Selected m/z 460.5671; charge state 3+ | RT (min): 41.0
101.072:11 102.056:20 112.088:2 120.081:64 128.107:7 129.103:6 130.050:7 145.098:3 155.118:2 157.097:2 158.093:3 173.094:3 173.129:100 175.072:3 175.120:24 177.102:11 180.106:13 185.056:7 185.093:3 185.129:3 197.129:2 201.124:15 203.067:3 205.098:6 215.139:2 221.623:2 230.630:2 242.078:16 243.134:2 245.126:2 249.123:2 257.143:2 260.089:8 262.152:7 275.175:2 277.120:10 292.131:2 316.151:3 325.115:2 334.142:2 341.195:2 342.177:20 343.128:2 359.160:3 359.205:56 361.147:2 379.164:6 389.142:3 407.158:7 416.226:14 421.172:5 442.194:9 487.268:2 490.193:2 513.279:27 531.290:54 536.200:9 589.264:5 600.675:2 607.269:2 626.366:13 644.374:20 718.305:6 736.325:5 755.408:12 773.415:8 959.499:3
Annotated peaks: 175.120 (y1), 262.152 (y2), 359.205 (y3), 180.106 (y3++), 230.630 (y4++), 531.290 (y5), 644.374 (y6), 773.415 (y7), 201.124 (b2), 316.151 (b3), 607.269 (b6), 158.093 (y1-NH3), 245.126 (y2-NH3), 341.195 (y3-H2O), 342.177 (y3-NH3), 221.623 (y4-H2O++), 513.279 (y5-H2O), 257.143 (y5-H2O++), 626.366 (y6-H2O), 755.408 (y7-H2O), 959.499 (y9-H2O), 442.194 (b5-H2O), 589.264 (b6-H2O), 718.305 (b7-H2O), 173.129 (a2), 145.098 (internal-AT-CO), 157.097 (internal-PS-CO), 173.094 (internal-AT), 175.072 (internal-DS-CO), 177.102 (internal-GF-CO), 185.056 (internal-DS-H2O), 185.093 (internal-PS), 185.129 (internal-LA), 203.067 (internal-DS), 205.098 (internal-GF), 215.139 (internal-EL-CO), 242.078 (internal-DSG-H2O), 243.134 (internal-EL), 249.123 (internal-FE-CO), 260.089 (internal-DSG), 277.120 (internal-FE), 292.131 (internal-SGF), 334.142 (internal-GFE), 359.160 (internal-VDSG), 407.158 (internal-DSGF), 421.172 (internal-SGFE), 102.056 (imm. E), 112.088 (imm. R-NH3), 120.081 (imm. F)
Interpretation: TVDSGFELATPSR, 0.99
Mass error: +4.8 ppm
Bonds covered: 9 of 12
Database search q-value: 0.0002
Protein: PH domain-containing protein DDB_G0275795 (DDB_G0275795, Q1ZXL0)
Protein positions: 180-192
Order taken from the database: T1-V2, S4-F6

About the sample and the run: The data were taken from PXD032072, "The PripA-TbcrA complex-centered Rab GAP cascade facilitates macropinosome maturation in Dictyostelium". organism=Dictyostelium discoideum. Cleaved with trypsin. MS/MS on Q Exactive, fragmentation by HCD.